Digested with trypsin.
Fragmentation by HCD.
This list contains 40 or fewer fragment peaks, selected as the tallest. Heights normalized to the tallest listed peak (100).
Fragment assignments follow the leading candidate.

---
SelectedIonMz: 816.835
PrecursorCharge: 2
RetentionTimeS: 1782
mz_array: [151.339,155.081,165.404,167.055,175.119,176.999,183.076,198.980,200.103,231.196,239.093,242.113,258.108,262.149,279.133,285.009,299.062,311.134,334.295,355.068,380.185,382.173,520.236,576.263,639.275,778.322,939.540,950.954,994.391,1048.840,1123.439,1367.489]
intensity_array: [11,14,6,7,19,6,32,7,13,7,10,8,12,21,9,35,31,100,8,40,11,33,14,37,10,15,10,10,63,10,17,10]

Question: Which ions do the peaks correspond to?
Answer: 175.119 is y1+ +R, 262.149 is y2+ +S, 520.236 is y4+ +EE, 778.322 is y6+ +EE, 994.391 is y8+ +SE, 1123.439 is y9+ +E, 183.076 is b2+ +(-17.03)-QA, 311.134 is b3+ +Q, 382.173 is b4+ +A, 639.275 is b6+ +QE, 155.081 is a2+, 200.103 is AQ internal, 258.108 is QE internal

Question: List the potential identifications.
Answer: {"(-17.03)-QAQAQESEEEEESR": 0.99}

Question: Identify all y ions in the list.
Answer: y1, y2, y4, y6, y8 and y9.

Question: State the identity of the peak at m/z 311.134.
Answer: The identity of the m/z 311.134 peak is b3+: the first 3 residues (QAQ), charge 1+.

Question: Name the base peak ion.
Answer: The ion at m/z 311.134 is b3+, corresponding to the first 3 residues (QAQ), charge 1+.